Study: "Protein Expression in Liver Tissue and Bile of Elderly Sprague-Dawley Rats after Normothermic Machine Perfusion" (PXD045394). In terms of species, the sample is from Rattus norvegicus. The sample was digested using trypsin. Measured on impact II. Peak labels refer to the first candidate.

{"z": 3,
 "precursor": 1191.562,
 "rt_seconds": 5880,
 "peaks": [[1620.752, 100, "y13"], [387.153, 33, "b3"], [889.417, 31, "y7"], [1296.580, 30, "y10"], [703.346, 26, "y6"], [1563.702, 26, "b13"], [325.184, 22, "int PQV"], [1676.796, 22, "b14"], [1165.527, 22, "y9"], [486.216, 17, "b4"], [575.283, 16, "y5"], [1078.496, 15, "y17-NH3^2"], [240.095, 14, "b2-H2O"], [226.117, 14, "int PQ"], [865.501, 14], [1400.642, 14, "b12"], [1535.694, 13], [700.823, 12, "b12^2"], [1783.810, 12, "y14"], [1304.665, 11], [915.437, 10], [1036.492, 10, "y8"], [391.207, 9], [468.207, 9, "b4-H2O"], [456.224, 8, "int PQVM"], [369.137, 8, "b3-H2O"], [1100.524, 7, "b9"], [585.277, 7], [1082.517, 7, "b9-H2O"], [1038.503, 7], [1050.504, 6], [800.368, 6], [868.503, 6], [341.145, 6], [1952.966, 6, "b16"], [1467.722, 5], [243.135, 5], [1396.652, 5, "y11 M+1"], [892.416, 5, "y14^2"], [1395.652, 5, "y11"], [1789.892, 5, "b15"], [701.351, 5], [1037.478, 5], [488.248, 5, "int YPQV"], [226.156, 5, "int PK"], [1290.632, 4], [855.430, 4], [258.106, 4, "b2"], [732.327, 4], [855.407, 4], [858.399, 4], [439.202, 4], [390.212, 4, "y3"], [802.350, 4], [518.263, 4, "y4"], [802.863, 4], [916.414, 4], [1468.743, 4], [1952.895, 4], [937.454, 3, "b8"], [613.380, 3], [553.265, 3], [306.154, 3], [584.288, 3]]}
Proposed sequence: EQEVPKPEYWGGYILYPQVMEFWQGQTNR [0.99]
Chemical formula: C166H234N40O47S; Theoretical neutral mass: 3571.6871 Da; Share of listed intensity explained: 75%; Protein match: Pyridoxine-5'-phosphate oxidase (Pnpo, O88794); Location: 197-225; Protein's organism: Rattus norvegicus; Measured neutral mass: 3571.664 Da; Residues the ladder does not order: E1-Q2, P5-E8, W10-G12, P17-Q18, T27-R29